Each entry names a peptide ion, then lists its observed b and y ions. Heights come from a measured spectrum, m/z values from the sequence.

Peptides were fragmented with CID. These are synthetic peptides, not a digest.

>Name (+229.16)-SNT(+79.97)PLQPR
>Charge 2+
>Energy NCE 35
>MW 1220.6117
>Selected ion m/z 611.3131
    mz[175.119]=80 y1
    mz[272.172]=919 y2
    mz[317.202]=50 b1
    mz[400.230]=310 y3
    mz[431.245]=80 b2
    mz[453.216]=30 y7^2+
    mz[513.314]=340 y4
    mz[791.381]=10 y6
    mz[822.396]=300 b5
    mz[905.424]=20 y7
    mz[950.455]=999 b6
    mz[1047.507]=30 b7
$$$$

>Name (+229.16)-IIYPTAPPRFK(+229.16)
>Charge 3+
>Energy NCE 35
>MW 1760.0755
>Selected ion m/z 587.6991
    mz[188.642]=31 y1^2+
    mz[343.254]=402 b1
    mz[376.276]=165 y1
    mz[388.753]=21 y4^2+
    mz[437.279]=309 y5^2+
    mz[456.338]=422 b2
    mz[472.798]=155 y6^2+
    mz[523.344]=268 y2
    mz[571.848]=999 y8^2+
    mz[619.402]=598 b3
    mz[653.379]=865 y9^2+
    mz[679.445]=31 y3
    mz[693.411]=62 b10^2+
    mz[709.922]=679 y10^2+
    mz[716.454]=51 b4
    mz[776.498]=31 y4
    mz[817.502]=124 b5
    mz[873.551]=175 y5
    mz[888.539]=319 b6
    mz[944.588]=31 y6
    mz[985.592]=41 b7
    mz[1045.636]=31 y7
    mz[1142.688]=185 y8
    mz[1305.752]=31 y9
$$$$

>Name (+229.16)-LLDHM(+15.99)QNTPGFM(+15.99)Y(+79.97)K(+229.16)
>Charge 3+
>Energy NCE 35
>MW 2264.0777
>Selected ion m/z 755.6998
    mz[343.254]=50 b1
    mz[354.716]=30 b4^2+
    mz[376.276]=280 y1
    mz[383.674]=10 y3^2+
    mz[428.233]=20 b5^2+
    mz[456.338]=20 b2
    mz[457.208]=50 y4^2+
    mz[485.719]=70 y5^2+
    mz[492.263]=100 b6^2+
    mz[534.245]=999 y6^2+
    mz[549.284]=210 b7^2+
    mz[571.365]=130 b3
    mz[584.769]=90 y7^2+
    mz[599.808]=270 b8^2+
    mz[619.305]=70 y2
    mz[641.791]=80 y8^2+
    mz[648.334]=70 b9^2+
    mz[676.845]=110 b10^2+
    mz[705.820]=50 y9^2+
    mz[708.424]=240 b4
    mz[766.341]=90 y3
    mz[779.338]=30 y10^2+
    mz[823.897]=20 b12^2+
    mz[847.867]=150 y11^2+
    mz[855.460]=70 b5
    mz[905.381]=40 y12^2+
    mz[913.409]=70 y4
    mz[945.412]=30 b13^2+
    mz[961.923]=50 y13^2+
    mz[970.431]=130 y5
    mz[983.518]=40 b6
    mz[1067.483]=400 y6
    mz[1097.561]=70 b7
    mz[1168.531]=40 y7
    mz[1198.609]=160 b8
    mz[1282.574]=60 y8
    mz[1352.683]=20 b10
$$$$

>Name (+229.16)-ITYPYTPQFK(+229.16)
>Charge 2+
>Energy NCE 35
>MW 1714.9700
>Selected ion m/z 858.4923
    mz[343.254]=170 b1
    mz[376.276]=130 y1
    mz[425.255]=10 y5^2+
    mz[444.302]=240 b2
    mz[523.344]=100 y2
    mz[555.313]=30 y7^2+
    mz[607.365]=460 b3
    mz[636.845]=20 y8^2+
    mz[651.403]=20 y3
    mz[704.418]=30 b4
    mz[748.456]=599 y4
    mz[867.481]=60 b5
    mz[968.529]=260 b6
    mz[1012.567]=50 y6
    mz[1065.582]=20 b7
    mz[1109.619]=999 y7
    mz[1193.640]=30 b8
    mz[1272.683]=170 y8
    mz[1340.709]=50 b9
    mz[1373.730]=280 y9
$$$$

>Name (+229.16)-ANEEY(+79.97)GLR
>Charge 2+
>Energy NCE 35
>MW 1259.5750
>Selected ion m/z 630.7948
    mz[288.203]=60 y2
    mz[301.207]=260 b1
    mz[345.224]=70 y3
    mz[359.152]=20 y5^2+
    mz[415.250]=280 b2
    mz[544.293]=649 b3
    mz[588.254]=949 y4
    mz[673.335]=999 b4
    mz[717.297]=430 y5
    mz[846.339]=50 y6
    mz[916.365]=220 b5
    mz[960.382]=330 y7
    mz[973.387]=480 b6
    mz[1086.471]=969 b7
$$$$

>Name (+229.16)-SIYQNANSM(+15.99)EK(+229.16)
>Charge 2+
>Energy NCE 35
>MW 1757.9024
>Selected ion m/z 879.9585
    mz[317.202]=380 b1
    mz[376.276]=779 y1
    mz[430.286]=639 b2
    mz[505.318]=370 y2
    mz[593.350]=619 b3
    mz[652.354]=130 y3
    mz[721.408]=999 b4
    mz[739.386]=360 y4
    mz[835.451]=669 b5
    mz[853.429]=629 y5
    mz[906.488]=569 b6
    mz[924.466]=290 y6
    mz[1020.531]=599 b7
    mz[1038.509]=509 y7
    mz[1107.563]=240 b8
    mz[1166.567]=210 y8
    mz[1254.599]=70 b9
    mz[1329.631]=480 y9
    mz[1383.641]=310 b10
    mz[1442.715]=150 y10
$$$$

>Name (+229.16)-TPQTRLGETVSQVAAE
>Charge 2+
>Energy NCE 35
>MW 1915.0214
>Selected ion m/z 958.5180
    mz[331.218]=80 b1
    mz[556.329]=40 b3
    mz[556.817]=20 b8^2+
    mz[607.341]=30 b9^2+
    mz[657.377]=80 b4
    mz[700.391]=60 b11^2+
    mz[764.420]=519 b12^2+
    mz[793.413]=40 y15^2+
    mz[813.478]=509 b5
    mz[849.473]=999 b14^2+
    mz[884.991]=410 b15^2+
    mz[926.562]=70 b6
    mz[983.584]=20 b7
    mz[1112.626]=70 b8
    mz[1213.674]=20 b9
    mz[1259.659]=20 y12
    mz[1312.742]=70 b10
    mz[1360.707]=20 y13
    mz[1399.774]=30 b11
    mz[1527.833]=40 b12
    mz[1585.818]=250 y15
    mz[1626.901]=20 b13
$$$$

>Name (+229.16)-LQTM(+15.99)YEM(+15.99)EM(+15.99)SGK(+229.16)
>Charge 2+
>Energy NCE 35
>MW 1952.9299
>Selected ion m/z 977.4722
    mz[343.254]=156 b1
    mz[376.276]=172 y1
    mz[433.297]=125 y2
    mz[471.313]=140 b2
    mz[472.225]=47 y6^2+
    mz[520.329]=125 y3
    mz[536.746]=16 y7^2+
    mz[572.361]=140 b3
    mz[618.278]=62 y8^2+
    mz[667.365]=125 y4
    mz[691.796]=16 y9^2+
    mz[719.396]=109 b4
    mz[796.407]=140 y5
    mz[806.349]=125 y11^2+
    mz[882.459]=999 b5
    mz[943.443]=234 y6
    mz[1011.502]=172 b6
    mz[1072.485]=140 y7
    mz[1158.537]=62 b7
    mz[1235.549]=109 y8
    mz[1287.580]=156 b8
    mz[1382.584]=47 y9
    mz[1434.615]=47 b9
    mz[1483.632]=140 y10
    mz[1521.647]=31 b10
    mz[1578.669]=94 b11
    mz[1611.690]=47 y11
$$$$

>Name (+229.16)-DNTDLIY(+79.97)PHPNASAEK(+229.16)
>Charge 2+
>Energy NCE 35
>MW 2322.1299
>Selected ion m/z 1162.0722
    mz[345.197]=60 b1
    mz[376.276]=120 y1
    mz[459.240]=20 b2
    mz[505.318]=40 y2
    mz[541.793]=40 y8^2+
    mz[560.288]=50 b3
    mz[576.355]=80 y3
    mz[590.320]=10 y9^2+
    mz[663.387]=80 y4
    mz[675.315]=999 b4
    mz[711.834]=10 y10^2+
    mz[734.425]=100 y5
    mz[768.376]=20 y11^2+
    mz[788.399]=300 b5
    mz[795.364]=10 b11^2+
    mz[824.919]=50 y12^2+
    mz[830.882]=30 b12^2+
    mz[848.468]=30 y6
    mz[874.398]=40 b13^2+
    mz[882.432]=20 y13^2+
    mz[901.483]=749 b6
    mz[909.917]=20 b14^2+
    mz[932.956]=40 y14^2+
    mz[945.520]=749 y7
    mz[974.438]=50 b15^2+
    mz[989.977]=410 y15^2+
    mz[1082.579]=260 y8
    mz[1144.512]=759 b7
    mz[1179.632]=689 y9
    mz[1241.565]=20 b8
    mz[1378.624]=160 b9
    mz[1422.662]=270 y10
    mz[1475.677]=10 b10
    mz[1535.746]=90 y11
    mz[1589.720]=30 b11
    mz[1648.830]=380 y12
    mz[1660.757]=30 b12
    mz[1747.789]=10 b13
    mz[1763.857]=30 y13
    mz[1864.904]=10 y14
    mz[1947.869]=60 b15
    mz[1978.947]=60 y15
$$$$